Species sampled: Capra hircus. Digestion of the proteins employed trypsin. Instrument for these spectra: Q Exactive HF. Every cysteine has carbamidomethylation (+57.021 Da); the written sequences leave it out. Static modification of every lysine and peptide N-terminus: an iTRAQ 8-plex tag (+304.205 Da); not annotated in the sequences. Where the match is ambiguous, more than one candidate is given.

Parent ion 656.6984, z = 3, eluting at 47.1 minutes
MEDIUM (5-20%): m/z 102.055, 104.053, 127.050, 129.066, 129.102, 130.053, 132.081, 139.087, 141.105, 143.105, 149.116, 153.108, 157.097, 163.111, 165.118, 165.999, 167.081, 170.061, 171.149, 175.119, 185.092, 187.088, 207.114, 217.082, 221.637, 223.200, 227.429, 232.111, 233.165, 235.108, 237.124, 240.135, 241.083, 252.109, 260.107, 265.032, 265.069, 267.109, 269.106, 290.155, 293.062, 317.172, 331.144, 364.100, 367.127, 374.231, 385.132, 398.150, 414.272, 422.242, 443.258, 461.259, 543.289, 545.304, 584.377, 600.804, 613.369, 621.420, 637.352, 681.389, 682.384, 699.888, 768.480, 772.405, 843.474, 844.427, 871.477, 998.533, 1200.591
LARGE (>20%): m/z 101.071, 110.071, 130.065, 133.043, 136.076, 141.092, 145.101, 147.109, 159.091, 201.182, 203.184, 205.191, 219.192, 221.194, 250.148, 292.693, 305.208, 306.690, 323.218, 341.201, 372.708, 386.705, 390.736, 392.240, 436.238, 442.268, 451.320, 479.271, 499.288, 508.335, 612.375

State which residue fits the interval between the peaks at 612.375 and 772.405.
Peak-to-peak difference 160.030; matches cysteine (C) with carbamidomethylation, residue mass 160.031.

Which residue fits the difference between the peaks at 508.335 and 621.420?
The gap comes to 113.085. The residue that fits is leucine or isoleucine (L/I), residue mass 113.084.

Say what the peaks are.
451.320: y1 +K | 508.335: y2 +G | 621.420: y3 +L | 768.480: y4 +F | 998.533: y6 +DD | 442.268: b1 +H | 221.637: b1 2+ | 499.288: b2 +G | 250.148: b2 2+ | 612.375: b3 +I | 306.690: b3 2+ | 772.405: b4 +C | 386.705: b4 2+ | 871.477: b5 +V | 436.238: b5 2+ | 543.289: b7 2+ +VD | 1200.591: b8 +D | 600.804: b8 2+ | 414.272: a1 | 584.377: a3 | 843.474: a5 | 110.071: H immonium | 133.043: C(cam) immonium | 305.208: cleaved tag

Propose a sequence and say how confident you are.
HGICVVDDFLGK (confidence 0.99)

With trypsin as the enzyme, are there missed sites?
Zero missed sites.

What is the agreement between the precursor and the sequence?
Referenced to the computed m/z of 656.6993, the error is -1.3 ppm.

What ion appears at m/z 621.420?
m/z 621.420 represents y3, namely the last 3 residues (LGK), charge 1+.

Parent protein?
hypoxia-inducible factor-proline dioxygenase (A0A8C2SM30), residues 206 to 217 (not unique: other genes encoding it, 1).